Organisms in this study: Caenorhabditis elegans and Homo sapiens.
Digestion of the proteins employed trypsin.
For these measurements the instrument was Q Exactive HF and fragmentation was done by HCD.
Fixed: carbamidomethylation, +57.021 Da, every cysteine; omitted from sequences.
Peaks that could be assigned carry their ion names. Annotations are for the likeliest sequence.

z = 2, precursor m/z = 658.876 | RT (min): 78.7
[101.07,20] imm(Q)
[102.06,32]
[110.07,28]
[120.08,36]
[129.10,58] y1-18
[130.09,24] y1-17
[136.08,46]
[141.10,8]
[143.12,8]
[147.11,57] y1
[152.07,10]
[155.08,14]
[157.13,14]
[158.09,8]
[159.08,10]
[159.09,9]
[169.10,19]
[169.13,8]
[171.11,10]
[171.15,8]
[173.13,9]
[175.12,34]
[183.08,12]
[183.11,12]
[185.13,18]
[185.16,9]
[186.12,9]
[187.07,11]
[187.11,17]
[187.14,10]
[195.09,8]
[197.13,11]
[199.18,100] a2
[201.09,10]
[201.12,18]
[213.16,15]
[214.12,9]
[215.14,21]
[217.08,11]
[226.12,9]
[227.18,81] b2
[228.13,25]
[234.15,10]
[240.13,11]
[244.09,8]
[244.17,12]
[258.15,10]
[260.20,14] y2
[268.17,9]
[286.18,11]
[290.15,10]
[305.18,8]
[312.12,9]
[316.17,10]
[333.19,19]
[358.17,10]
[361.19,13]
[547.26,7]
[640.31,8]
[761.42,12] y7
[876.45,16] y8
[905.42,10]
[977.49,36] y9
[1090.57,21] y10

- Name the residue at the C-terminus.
  Lysine, symbol K.

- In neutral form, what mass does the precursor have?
  The neutral mass is 1315.737 Da, from (m/z − 1.00728) × 2.

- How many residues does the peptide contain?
  12 residues in total.

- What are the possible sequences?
  ILITDANSQTLK [very strong, 99%]